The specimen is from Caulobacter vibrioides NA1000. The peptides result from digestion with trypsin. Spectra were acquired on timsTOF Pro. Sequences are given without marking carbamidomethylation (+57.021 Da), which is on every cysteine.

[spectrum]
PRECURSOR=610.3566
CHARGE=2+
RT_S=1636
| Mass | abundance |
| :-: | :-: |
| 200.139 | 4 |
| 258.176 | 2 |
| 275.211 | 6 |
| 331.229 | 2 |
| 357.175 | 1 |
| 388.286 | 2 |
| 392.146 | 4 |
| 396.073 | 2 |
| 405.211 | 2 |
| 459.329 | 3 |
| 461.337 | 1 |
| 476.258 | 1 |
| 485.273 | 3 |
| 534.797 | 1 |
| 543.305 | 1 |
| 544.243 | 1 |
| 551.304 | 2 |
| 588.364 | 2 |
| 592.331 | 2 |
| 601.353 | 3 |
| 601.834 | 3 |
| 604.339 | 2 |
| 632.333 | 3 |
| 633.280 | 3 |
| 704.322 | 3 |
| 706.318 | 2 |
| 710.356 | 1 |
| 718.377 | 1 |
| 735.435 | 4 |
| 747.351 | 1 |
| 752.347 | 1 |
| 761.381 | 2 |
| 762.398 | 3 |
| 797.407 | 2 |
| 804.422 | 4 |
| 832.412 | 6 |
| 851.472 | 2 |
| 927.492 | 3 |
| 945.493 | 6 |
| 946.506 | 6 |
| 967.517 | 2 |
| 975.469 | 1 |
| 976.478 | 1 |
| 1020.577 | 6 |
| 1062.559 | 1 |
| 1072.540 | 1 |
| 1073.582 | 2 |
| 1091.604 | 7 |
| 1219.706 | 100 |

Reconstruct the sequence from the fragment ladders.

Precursor: m/z 610.3566; charge: 2+; neutral mass: 1218.699 Da.

With water plus a proton (19.018) as the starting point, the y ladder from the C-terminus reads:
y2 275.211: +256.193 = maybe K + K
y3 388.286: +113.075 = L/I
y4 459.329: +71.043 = A
y5 588.364: +129.035 = E
y6 735.435: +147.071 = F
y? 1020.577: +285.142 = a gap consistent with E + R, or V + W
y? 1091.604: +71.027 = A
Difference between MH+ and the last y ion: 128.10 = K

The b ladder begins at 1.007 (a proton) and is read from the N-terminus:
b2 200.139: +199.132 = a gap consistent with A + K
b? 485.273: +285.134 = a gap consistent with E + R, or V + W
b? 632.333: +147.060 = F
b? 761.381: +129.048 = E
b? 832.412: +71.031 = A
b? 945.493: +113.081 = L/I
b? 1073.582: +128.089 = K
From: last b ion; to: whole peptide (MH+ - H2O); difference: 128.11 = K

Together the steps give KA[285.134 Da]FEALKK, with each open stretch written as its mass. Read L as L or I.

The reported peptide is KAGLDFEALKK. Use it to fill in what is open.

285.134 = GLD (calculated 285.132)
Calculated mass 1218.697 Da; observed 1218.699 Da.

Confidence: 99%
Fragment matches: 200.139 is b2; 258.176 is y2-NH3; 275.211 is y2; 357.175 is int(AGLD); 388.286 is y3; 392.146 is int(DFE); 459.329 is y4; 485.273 is b5; 588.364 is y5; 601.353 is p-H2O²⁺; 601.834 is p-NH3²⁺; 604.339 is a6; 632.333 is b6; 735.435 is y6; 761.381 is b7; 804.422 is a8; 832.412 is b8; 927.492 is b9-H2O; 945.493 is b9; 946.506 is y8-NH3; 1020.577 is y9; 1073.582 is b10; 1091.604 is y10